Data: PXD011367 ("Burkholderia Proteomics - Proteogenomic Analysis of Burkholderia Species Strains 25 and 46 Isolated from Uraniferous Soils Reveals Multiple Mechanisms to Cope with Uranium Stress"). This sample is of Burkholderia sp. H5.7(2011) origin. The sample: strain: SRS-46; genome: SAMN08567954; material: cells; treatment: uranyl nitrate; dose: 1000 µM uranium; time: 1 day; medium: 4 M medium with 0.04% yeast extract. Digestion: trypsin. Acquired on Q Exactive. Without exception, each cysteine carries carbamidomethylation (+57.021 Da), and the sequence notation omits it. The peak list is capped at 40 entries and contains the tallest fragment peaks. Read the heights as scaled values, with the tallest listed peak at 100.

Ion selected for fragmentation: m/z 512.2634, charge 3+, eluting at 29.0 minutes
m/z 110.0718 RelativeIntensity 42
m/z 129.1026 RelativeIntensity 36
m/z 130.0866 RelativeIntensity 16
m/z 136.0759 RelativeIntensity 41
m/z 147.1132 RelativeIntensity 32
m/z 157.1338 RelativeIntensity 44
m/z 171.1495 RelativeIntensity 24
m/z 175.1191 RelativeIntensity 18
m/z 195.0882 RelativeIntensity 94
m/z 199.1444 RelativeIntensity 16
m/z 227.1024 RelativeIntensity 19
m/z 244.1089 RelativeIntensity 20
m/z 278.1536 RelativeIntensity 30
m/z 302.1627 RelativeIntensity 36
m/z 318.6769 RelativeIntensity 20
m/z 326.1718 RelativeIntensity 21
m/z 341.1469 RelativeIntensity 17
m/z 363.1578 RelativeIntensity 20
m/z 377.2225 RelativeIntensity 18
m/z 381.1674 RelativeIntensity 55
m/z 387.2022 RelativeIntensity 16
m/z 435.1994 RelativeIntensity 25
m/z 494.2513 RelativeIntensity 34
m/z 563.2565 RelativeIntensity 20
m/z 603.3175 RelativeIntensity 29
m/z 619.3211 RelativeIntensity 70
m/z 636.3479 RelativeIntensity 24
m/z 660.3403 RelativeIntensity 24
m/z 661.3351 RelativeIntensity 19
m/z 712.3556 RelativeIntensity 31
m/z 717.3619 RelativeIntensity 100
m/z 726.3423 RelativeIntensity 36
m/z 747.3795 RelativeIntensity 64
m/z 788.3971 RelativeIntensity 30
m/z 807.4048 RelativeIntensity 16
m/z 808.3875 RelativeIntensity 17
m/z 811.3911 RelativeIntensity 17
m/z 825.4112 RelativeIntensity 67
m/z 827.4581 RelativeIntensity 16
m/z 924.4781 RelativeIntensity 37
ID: AIRYDQAGGPEVMK, probability 0.99
PTMs: none
Molecular formula: C66H107N19O21S
Theoretical neutral mass: 1533.7610 Da
Mass error: +4.8 ppm
Share of listed intensity explained: 51%
Backbone bonds with an ion: 8 of 13
Residues whose order the peaks leave open: A1-D5, P10-E11
Annotated peaks: 129.1026 is y(1)-H2O | 130.0866 is y(1)-NH3 | 136.0759 is imm(Y) | 147.1132 is y(1) | 157.1338 is a(2) | 227.1024 is int. PE | 278.1536 is y(2) | 302.1627 is y(5) 2+ | 326.1718 is int. PEV | 341.1469 is int. GGPE | 377.2225 is y(3) | 435.1994 is int. RYD | 563.2565 is int. RYDQ | 603.3175 is y(5) | 619.3211 is b(5) | 660.3403 is y(6) | 717.3619 is y(7) | 747.3795 is b(6) | 788.3971 is y(8)